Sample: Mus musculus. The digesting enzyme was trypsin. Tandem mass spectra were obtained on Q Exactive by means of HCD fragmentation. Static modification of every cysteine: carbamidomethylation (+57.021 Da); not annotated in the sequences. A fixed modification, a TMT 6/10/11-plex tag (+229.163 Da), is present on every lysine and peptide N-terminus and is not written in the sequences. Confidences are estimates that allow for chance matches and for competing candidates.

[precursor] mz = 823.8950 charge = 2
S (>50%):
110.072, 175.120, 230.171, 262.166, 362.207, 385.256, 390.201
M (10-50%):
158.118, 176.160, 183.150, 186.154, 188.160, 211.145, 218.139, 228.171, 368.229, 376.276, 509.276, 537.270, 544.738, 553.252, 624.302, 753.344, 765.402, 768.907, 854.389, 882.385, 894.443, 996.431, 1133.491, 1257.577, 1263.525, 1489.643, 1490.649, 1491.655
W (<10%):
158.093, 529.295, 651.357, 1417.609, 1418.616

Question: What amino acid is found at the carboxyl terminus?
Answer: Arginine [R].

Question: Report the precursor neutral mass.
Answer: That works out to 1645.775 Da: (m/z − 1.00728) × 2.

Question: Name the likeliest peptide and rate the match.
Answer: {"CFSEENHEPLR": "99%"}

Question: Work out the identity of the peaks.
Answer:
  230.171 tag ion
  385.256 y3
  175.120 y1
  390.201 b1
  362.207 a1
  110.072 imm H
  996.431 b6
  183.150 int(PL-CO)
  368.229 y3-NH3
  882.385 b5
  211.145 int(PL)
  624.302 b3
  753.344 b4
  537.270 b2
  1257.577 y10
  509.276 a2
  894.443 y7
  854.389 a5
  1133.491 b7
  765.402 y6
  158.093 y1-NH3
  651.357 y5

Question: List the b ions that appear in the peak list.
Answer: b1, b2, b3, b4, b5, b6 and b7.